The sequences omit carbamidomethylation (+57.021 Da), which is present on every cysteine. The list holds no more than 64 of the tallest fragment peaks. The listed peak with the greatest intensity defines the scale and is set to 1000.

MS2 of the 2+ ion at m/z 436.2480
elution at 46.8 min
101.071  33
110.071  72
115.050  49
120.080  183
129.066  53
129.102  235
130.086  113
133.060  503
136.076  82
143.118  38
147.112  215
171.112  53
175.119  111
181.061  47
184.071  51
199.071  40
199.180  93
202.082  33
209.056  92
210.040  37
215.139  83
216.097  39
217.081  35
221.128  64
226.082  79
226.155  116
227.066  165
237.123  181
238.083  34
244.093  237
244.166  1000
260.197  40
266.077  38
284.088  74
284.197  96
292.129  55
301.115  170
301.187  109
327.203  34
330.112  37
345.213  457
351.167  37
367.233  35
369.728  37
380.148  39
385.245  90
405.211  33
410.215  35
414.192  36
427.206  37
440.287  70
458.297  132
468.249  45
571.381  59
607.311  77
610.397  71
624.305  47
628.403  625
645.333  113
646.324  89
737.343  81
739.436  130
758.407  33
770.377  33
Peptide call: DQGLITPK (99%)
Monoisotopic mass: 870.4811 Da; Error: +0.4 ppm; Cleavages seen: 6 of 7
Identified fragments:
101.071  33 immonium Q
110.071  72 unassigned
115.050  49 unassigned
120.080  183 unassigned
129.066  53 unassigned
129.102  235 y1-H2O
130.086  113 y1-NH3
133.060  503 unassigned
136.076  82 unassigned
143.118  38 internal GL-CO
147.112  215 y1
171.112  53 internal GL
175.119  111 unassigned
181.061  47 unassigned
184.071  51 unassigned
199.071  40 unassigned
199.180  93 unassigned
202.082  33 unassigned
209.056  92 unassigned
210.040  37 unassigned
215.139  83 internal IT
216.097  39 a2
217.081  35 unassigned
221.128  64 unassigned
226.082  79 b2-H2O
226.155  116 y2-H2O
227.066  165 b2-NH3
237.123  181 unassigned
238.083  34 unassigned
244.093  237 b2
244.166  1000 y2
260.197  40 unassigned
266.077  38 unassigned
284.088  74 b3-NH3
284.197  96 internal GLI
292.129  55 unassigned
301.115  170 b3
301.187  109 unassigned
327.203  34 y3-H2O
330.112  37 unassigned
345.213  457 y3
351.167  37 unassigned
367.233  35 unassigned
369.728  37 y7-H2O(2+)
380.148  39 unassigned
385.245  90 internal GLIT
405.211  33 unassigned
410.215  35 unassigned
414.192  36 unassigned
427.206  37 unassigned
440.287  70 y4-H2O
458.297  132 y4
468.249  45 unassigned
571.381  59 y5
607.311  77 unassigned
610.397  71 y6-H2O
624.305  47 unassigned
628.403  625 y6
645.333  113 unassigned
646.324  89 unassigned
737.343  81 unassigned
739.436  130 y7-NH3
758.407  33 unassigned
770.377  33 unassigned

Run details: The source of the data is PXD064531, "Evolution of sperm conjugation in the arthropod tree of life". Conditions of this sample: organism: Cuerna striata; material: spermatostyles (pooled from several males); extract: SDS-PAGE gel slice, in-gel tryptic digest; fraction: gel slice 3. The protease here was trypsin. MS/MS acquired on Orbitrap Fusion Lumos.